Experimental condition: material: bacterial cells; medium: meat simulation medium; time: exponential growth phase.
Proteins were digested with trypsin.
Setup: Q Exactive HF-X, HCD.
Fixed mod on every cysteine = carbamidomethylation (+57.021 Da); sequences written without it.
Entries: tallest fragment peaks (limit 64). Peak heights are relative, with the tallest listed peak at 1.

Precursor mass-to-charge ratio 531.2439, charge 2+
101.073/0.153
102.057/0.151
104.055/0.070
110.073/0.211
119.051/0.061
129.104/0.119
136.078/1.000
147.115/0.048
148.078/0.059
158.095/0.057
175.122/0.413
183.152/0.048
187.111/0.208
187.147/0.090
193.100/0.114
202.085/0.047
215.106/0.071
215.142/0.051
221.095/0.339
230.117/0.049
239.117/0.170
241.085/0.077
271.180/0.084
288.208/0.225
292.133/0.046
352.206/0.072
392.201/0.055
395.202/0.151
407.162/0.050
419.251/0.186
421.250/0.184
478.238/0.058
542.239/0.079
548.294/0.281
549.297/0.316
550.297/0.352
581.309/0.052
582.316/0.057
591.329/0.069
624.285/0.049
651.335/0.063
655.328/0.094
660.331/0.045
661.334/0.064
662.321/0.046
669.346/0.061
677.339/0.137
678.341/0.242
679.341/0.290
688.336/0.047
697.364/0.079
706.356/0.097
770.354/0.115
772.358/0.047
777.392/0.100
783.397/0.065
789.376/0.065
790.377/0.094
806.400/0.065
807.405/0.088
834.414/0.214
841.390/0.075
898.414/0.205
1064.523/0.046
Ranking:
- YGADLM(ox)TM(ox)K [99%]
Mods: oxidation on M6 and oxidation on M8
Molecular formula: C44H72N10O16S2
Mass error: +15.4 ppm
Share of listed intensity explained: 36%
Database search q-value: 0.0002
Neutral mass: 1060.473 Da
Residues the ladder does not order: T7-M8
Annotated peaks: 136.078 is imm Y, 221.095 is b2+, 834.414 is y8-CH4SO+, 898.414 is y8+, 395.202 is y3+, 129.104 is y1-H2O+, 770.354 is y6+, 193.100 is a2+, 777.392 is y7-CH4SO+, 706.356 is y6-CH4SO+, 655.328 is y5+, 542.239 is y4+, 841.390 is y7+, 104.055 is imm M, 591.329 is y5-CH4SO+, 478.238 is y4-CH4SO+, 407.162 is b4+, 147.115 is y1+, 292.133 is b3+